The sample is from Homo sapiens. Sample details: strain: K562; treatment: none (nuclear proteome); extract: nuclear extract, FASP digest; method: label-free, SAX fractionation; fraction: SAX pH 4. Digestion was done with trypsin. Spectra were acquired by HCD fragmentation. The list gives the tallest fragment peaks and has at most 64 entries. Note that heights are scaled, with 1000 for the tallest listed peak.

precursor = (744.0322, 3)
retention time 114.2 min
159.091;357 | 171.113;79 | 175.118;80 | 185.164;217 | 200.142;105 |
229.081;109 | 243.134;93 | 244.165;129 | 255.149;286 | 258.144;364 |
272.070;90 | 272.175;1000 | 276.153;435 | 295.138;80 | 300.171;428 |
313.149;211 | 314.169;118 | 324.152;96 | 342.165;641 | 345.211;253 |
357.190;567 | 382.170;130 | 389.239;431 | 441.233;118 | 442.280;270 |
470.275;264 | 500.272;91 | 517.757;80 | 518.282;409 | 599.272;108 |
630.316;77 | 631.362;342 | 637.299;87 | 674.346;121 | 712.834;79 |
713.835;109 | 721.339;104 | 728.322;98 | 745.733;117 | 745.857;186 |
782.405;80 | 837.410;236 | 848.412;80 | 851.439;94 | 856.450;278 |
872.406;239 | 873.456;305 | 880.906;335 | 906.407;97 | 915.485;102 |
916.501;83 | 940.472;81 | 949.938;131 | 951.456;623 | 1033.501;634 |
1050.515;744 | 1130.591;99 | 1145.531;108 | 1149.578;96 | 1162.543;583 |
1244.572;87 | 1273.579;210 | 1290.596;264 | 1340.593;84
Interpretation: WIGLPTNSAQEC(cam)QNLEIEK - 0.99
Intensity explained: 61%
Source protein: Transcription factor Dp-2 (TFDP2, Q14188)
Position in protein: 206-224
Order taken from the database: W1-I2, P5-N7, S8-A9, Q13-N14, E18-K19
Fragment matches: 276.15 -> y2, 389.24 -> y3, 518.28 -> y4, 631.36 -> y5, 873.46 -> y7, 1033.50 -> y8, 1162.54 -> y9, 1290.60 -> y10, 880.91 -> y15^2+, 300.17 -> b2, 357.19 -> b3, 470.28 -> b4, 782.41 -> b7, 940.47 -> b9, 258.14 -> y2-H2O, 500.27 -> y4-H2O, 856.45 -> y7-NH3, 1145.53 -> y9-NH3, 1273.58 -> y10-NH3, 637.30 -> y10-NH3^2+, 872.41 -> y15-NH3^2+, 851.44 -> b8-H2O, 1340.59 -> b12-NH3, 272.18 -> a2, 442.28 -> a4, 171.11 -> internal-IG, 243.13 -> internal-LE, 295.14 -> internal-PTN-H2O, 313.15 -> internal-PTN, 599.27 -> internal-PTNSAQ, 159.09 -> W immonium